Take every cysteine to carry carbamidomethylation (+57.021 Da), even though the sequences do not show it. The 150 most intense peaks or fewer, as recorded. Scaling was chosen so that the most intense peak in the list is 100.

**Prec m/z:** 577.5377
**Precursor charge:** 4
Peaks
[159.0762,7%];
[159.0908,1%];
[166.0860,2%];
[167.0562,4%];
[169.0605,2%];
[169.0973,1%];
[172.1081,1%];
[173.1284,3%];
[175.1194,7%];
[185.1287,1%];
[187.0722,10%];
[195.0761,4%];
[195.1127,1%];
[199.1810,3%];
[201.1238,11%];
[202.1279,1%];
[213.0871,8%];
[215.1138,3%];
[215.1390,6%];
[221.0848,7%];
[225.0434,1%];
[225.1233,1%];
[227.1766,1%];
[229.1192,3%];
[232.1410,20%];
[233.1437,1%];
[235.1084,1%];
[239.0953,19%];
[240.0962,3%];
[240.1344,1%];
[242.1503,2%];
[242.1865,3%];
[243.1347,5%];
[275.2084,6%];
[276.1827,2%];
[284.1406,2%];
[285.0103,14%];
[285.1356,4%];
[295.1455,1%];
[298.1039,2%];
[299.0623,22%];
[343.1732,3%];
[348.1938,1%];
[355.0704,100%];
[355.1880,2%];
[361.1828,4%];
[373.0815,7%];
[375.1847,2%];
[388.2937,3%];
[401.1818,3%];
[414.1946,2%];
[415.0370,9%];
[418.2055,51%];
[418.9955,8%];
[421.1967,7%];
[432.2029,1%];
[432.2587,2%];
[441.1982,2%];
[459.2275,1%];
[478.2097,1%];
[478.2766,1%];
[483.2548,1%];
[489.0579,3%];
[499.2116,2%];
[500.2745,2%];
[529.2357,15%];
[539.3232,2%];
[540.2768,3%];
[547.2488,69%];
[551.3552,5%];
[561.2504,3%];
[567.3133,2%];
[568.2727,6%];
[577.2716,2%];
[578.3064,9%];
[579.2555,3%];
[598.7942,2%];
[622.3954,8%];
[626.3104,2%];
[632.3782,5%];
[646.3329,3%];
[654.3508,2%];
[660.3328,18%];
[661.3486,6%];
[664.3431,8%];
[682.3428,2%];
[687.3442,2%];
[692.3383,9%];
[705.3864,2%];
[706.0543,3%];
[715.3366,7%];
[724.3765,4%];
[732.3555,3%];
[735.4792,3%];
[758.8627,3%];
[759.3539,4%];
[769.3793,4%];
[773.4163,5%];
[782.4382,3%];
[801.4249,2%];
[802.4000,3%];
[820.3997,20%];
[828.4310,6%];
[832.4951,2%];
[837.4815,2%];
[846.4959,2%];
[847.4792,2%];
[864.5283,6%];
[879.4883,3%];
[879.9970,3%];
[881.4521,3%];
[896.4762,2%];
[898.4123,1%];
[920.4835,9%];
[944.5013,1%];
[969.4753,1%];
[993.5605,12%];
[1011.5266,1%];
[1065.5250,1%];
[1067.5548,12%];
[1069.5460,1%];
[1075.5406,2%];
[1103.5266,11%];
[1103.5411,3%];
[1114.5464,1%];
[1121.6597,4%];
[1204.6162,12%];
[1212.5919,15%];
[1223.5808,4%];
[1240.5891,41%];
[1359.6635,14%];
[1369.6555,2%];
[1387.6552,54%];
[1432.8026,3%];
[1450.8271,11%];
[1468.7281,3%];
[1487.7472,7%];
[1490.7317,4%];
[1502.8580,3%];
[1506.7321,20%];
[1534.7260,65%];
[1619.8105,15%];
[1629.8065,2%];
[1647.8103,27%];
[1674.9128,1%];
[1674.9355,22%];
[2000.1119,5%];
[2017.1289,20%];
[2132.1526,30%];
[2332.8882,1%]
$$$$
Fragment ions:
m/z 159.0762: GT internal
m/z 159.0908: immonium W
m/z 169.0605: EG-H2O internal
m/z 169.0973: b2
m/z 175.1194: y1
m/z 187.0722: EG internal
m/z 199.1810: II-CO internal
m/z 213.0871: PD internal
m/z 215.1138: y2-NH3
m/z 215.1390: TL internal
m/z 225.1233: IE-H2O internal
m/z 227.1766: II internal
m/z 232.1410: y2
m/z 233.1437: y2 M+1
m/z 242.1503: LQ internal
m/z 243.1347: IE internal
m/z 284.1406: PW internal
m/z 285.1356: HF internal
m/z 295.1455: FF internal
m/z 343.1732: y3-H2O
m/z 361.1828: y3
m/z 401.1818: y4-NH3
m/z 418.2055: y4
m/z 421.1967: PWH internal
m/z 432.2029: HFF internal
m/z 459.2275: b9++
m/z 478.2097: b5
m/z 529.2357: y5-H2O
m/z 547.2488: y5
m/z 579.2555: b6
m/z 660.3328: y6
m/z 664.3431: a7
m/z 687.3442: y11-NH3++
m/z 692.3383: b7
m/z 715.3366: PWHFF internal
m/z 758.8627: b13-H2O++
m/z 759.3539: b13-NH3++
m/z 773.4163: y7
m/z 820.3997: b8
m/z 920.4835: y8
m/z 1067.5548: y9
m/z 1075.5406: a10
m/z 1103.5266: b10
m/z 1204.6162: y10
m/z 1212.5919: a11
m/z 1240.5891: b11
m/z 1359.6635: a12
m/z 1369.6555: b12-H2O
m/z 1387.6552: b12
m/z 1487.7472: y12
m/z 1506.7321: a13
m/z 1534.7260: b13
m/z 1619.8105: a14
m/z 1629.8065: b14-H2O
m/z 1647.8103: b14
Best candidate: APDHGTLQPWHFFIIEGEGR
Conf.: 0.99
Modifications: none; Elemental formula: C107H151N29O29; Mass error: -0.7 ppm; Matched intensity: 55%; Cleavages seen: 16 of 19; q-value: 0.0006; Precursor neutral mass: 2306.122 Da

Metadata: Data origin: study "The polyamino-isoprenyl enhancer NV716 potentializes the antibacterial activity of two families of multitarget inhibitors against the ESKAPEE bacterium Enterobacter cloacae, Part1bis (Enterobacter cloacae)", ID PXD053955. Taxon: Enterobacter cloacae. The sample: strain: ATCC 23355; material: cell lysate; extract: streptavidin enrichment of click-labelled proteins. Proteolytic enzyme: trypsin. The mass spectrometer used for acquisition was Q Exactive Plus. Multiply charged fragments may be listed at their singly charged m/z, since the data were charge-deconvoluted.